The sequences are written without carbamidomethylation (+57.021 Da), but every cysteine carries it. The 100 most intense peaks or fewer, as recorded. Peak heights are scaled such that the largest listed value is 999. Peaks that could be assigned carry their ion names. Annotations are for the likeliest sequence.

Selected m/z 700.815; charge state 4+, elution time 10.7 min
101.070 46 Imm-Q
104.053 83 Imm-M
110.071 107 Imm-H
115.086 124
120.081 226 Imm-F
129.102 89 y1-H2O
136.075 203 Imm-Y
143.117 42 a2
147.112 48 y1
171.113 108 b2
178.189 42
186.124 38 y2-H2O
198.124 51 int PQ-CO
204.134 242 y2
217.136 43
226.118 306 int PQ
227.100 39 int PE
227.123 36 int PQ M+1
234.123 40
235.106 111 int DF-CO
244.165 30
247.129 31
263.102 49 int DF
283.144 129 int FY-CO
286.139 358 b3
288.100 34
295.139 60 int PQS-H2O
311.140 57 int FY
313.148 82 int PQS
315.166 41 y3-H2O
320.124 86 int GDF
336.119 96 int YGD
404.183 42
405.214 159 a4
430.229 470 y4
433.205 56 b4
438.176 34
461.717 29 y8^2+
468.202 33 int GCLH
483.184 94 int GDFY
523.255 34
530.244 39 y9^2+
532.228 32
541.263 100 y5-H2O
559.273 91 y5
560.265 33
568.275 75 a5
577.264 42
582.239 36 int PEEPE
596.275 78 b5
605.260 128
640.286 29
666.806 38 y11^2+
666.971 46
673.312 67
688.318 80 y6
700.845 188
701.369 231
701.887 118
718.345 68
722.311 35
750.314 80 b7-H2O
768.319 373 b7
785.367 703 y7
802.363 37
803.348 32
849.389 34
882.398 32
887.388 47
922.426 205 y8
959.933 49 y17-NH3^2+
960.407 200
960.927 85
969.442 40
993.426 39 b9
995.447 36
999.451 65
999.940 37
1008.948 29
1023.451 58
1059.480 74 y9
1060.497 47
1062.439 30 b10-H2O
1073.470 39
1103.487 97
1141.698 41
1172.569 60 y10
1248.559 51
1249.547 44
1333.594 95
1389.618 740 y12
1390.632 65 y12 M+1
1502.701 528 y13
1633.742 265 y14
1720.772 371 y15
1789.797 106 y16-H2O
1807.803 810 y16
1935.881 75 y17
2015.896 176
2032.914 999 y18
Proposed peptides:
- LGDFYGDPQSSMLGCLHHPEEPEGK (0.99)
Mods: only the fixed ones | Chemical formula: C121H178N32O41S2 | Intensity explained: 78% | Cleavages seen: 21 of 24 | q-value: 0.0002 | Precursor neutral mass: 2799.231 Da | Stretches of unproven order: L1-G2, G6-D7, P22-E23

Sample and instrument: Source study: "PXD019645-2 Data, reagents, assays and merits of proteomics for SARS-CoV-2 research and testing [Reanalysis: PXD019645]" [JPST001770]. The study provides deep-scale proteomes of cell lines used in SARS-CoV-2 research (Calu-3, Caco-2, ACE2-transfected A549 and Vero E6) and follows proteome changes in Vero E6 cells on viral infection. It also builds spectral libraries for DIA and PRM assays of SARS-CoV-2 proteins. Digestion of the proteins employed trypsin. These spectra were measured on Orbitrap Fusion Lumos.